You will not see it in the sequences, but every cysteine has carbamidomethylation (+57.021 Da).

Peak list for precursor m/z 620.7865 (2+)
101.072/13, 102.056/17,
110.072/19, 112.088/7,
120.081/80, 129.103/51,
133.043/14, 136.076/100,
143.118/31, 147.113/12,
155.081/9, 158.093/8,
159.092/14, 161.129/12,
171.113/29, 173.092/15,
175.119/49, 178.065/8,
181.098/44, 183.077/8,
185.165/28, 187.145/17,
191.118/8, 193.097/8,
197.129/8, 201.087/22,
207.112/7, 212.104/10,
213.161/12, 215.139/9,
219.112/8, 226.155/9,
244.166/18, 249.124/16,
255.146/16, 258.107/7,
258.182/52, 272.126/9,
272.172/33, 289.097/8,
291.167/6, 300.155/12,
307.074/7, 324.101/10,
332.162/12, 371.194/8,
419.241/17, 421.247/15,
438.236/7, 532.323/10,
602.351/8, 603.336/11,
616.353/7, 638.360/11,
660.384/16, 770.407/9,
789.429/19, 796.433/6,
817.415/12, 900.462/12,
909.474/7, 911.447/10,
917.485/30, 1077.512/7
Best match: YCQEQLFPR
P(correct): 0.90
Chemical formula: C55H81N15O16S
Error: -9.8 ppm
Explained intensity: 42%
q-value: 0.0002
Protein match: glutaryl-CoA dehydrogenase (ETF) (NCU02291, Q7S579)
Protein positions: 69-77
Residues whose order the peaks leave open: none
Assignments:
101.072,immonium Q
102.056,immonium E
112.088,immonium R-NH3
120.081,immonium F
133.043,immonium C(cam)
136.076,immonium Y
158.093,y1-NH3
175.119,y1
255.146,y2-NH3
272.172,y2
324.101,b2
371.194,int. EQL
419.241,y3
532.323,y4
660.384,y5
789.429,y6
900.462,y7-NH3
917.485,y7
1077.512,y8

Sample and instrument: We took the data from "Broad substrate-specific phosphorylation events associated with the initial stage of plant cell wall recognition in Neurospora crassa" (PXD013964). Sample: Neurospora crassa. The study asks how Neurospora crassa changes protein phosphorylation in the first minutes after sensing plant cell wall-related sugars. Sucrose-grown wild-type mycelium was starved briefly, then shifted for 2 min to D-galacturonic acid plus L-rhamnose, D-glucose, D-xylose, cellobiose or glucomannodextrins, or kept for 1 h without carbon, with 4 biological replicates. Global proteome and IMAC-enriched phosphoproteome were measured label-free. Sample conditions: strain: FGSC 2489; genotype: wild type; medium: Vogel's salts, pre-grown on 2% sucrose; treatment: D-galacturonic acid + L-rhamnose; dose: 1 mM each; time: 2 minute. Cleavage enzyme: trypsin. Acquisition instrument: Q Exactive.